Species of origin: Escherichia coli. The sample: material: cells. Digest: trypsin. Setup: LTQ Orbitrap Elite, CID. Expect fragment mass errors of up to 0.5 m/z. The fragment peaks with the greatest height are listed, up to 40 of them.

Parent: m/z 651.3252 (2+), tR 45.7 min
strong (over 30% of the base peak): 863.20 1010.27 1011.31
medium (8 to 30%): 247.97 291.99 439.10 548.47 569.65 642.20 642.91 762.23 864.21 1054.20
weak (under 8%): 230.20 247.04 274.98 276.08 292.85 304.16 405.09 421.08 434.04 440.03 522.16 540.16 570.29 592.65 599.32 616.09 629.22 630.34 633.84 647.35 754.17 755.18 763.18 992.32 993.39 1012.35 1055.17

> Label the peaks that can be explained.
- y2 +TK, 247.97
- y4 +GE, 434.04
- y7 +DVN, 762.23
- y8 +T, 863.20
- y9 +F, 1010.27
- y10(2+) +K, 569.65
- b2 +YK, 291.99
- b3 +F, 439.10
- b4 +T, 540.16
- b6 +DV, 754.17
- b9 +NGE, 1054.20
- y6-18, 629.22
- y9-18, 992.32
- b2-17, 274.98
- b3-18, 421.08
- b4-18, 522.16
- prec-18(2+), 642.20
- prec-17(2+), 642.91
- b3 isotope, 440.03
- b6 isotope, 755.18
- y7 isotope, 763.18
- y8 isotope, 864.21
- y9-18 isotope, 993.39
- y9 isotope, 1011.31
- b9 isotope, 1055.17

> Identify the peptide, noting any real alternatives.
YKFTDVNGETK
Confidence in the match: 0.99
Competing matches: none in contention

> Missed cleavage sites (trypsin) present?
Yes, 1; the enzyme did not cut after K2.

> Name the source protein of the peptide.
DNA-binding protein StpA (stpA, P0ACG2), residues 97 to 107.

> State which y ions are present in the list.
y2, y4, y7, y8, y9 and y10.